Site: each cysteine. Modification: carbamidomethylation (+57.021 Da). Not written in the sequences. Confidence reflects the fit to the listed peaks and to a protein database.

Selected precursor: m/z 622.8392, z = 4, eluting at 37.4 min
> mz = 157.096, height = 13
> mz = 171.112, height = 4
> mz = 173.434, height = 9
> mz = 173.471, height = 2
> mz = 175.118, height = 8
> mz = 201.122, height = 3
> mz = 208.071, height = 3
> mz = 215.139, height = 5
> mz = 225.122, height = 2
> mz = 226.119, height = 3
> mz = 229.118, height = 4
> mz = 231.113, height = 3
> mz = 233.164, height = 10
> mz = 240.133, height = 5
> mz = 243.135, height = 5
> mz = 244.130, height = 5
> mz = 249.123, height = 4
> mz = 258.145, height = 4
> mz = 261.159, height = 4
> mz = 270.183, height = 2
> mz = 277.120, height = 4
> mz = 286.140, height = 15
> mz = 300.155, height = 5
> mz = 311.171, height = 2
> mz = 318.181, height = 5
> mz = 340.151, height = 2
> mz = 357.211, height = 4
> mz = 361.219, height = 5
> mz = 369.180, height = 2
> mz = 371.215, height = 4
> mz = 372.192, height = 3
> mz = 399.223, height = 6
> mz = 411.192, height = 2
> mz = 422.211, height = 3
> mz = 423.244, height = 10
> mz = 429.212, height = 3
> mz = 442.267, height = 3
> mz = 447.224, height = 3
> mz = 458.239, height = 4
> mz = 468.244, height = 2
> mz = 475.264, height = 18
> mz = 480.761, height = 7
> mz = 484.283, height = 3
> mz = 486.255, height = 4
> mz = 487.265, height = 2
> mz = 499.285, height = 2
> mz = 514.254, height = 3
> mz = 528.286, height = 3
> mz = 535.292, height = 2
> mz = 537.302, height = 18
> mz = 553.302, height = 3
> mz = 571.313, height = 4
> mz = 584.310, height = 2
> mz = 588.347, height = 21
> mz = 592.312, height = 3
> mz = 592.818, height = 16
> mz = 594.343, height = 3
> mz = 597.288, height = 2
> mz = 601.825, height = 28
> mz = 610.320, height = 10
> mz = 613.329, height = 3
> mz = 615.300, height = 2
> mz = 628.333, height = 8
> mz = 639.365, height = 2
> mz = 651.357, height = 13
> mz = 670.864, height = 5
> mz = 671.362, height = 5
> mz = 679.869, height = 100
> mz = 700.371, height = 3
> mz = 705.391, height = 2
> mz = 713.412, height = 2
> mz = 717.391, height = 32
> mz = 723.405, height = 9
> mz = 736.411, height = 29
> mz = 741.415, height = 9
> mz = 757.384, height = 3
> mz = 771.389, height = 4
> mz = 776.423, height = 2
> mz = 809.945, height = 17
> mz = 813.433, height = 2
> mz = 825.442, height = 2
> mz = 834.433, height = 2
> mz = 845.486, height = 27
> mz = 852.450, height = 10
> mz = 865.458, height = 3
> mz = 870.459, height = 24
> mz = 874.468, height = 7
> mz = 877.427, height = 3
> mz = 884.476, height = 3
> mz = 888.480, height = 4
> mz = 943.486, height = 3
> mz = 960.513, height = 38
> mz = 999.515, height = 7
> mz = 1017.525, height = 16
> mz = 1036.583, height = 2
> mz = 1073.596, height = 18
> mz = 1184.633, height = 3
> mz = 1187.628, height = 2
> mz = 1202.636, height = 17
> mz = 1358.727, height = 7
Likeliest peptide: EKALEGLEFLGVELDKEINSVR (confidence 0.99)
Modifications: none
Chemical formula: C110H182N28O37
Theoretical neutral mass: 2487.3221 Da
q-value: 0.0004
Species: Fusobacterium nucleatum
Stretches of unproven order: E1-K2, A3-L4, S20-V21
Ions assigned: 157.096: GV internal, 171.112: GL internal, 175.118: y1, 201.122: VE-CO internal, 215.139: LE-CO internal, 225.122: LE-H2O internal, 229.118: VE internal, 233.164: FL-CO internal, 240.133: b2-H2O, 243.135: LE internal, 244.130: DK internal, 249.123: EF-CO internal, 258.145: b2, 261.159: FL internal, 270.183: LGV internal, 277.120: EF internal, 286.140: GVE internal, 300.155: LEG internal, 311.171: b3-H2O, 318.181: FLG internal, 357.211: LDK internal, 361.219: y3, 371.215: b7++, 399.223: LGVE internal, 423.244: y7++, 442.267: b4, 447.224: GLEF internal, 458.239: y4-NH3, 475.264: y4, 480.761: y8++, 486.255: ELDK internal, 537.302: y9++, 553.302: b5-H2O, 571.313: b5, 588.347: y5, 592.818: y10-H2O++, 601.825: y10++, 610.320: b6-H2O, 628.333: b6, 651.357: y11++, 670.864: y12-H2O++, 671.362: y12-NH3++, 679.869: y12++, 700.371: y6-NH3, 717.391: y6, 723.405: b7-H2O, 736.411: y13++, 741.415: b7, 809.945: y14++, 813.433: b15-H2O++, 845.486: y7, 852.450: b8-H2O, 865.458: y15-H2O++, 870.459: b8, 874.468: y15++, 943.486: y8-NH3, 960.513: y8, 999.515: b9-H2O, 1017.525: b9, 1073.596: y9, 1184.633: y10-H2O, 1187.628: b11, 1202.636: y10, 1358.727: y12

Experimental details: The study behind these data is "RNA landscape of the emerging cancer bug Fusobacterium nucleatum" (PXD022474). The biological source of the sample is Fusobacterium nucleatum subsp. nucleatum ATCC 23726. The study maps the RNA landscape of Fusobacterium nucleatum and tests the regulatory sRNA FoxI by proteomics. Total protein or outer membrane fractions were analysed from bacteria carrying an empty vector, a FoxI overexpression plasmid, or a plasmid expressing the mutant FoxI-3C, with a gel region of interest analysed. The sample: strain: ATCC 23726. Digested with trypsin. Instrument = Orbitrap Fusion; fragmentation = HCD.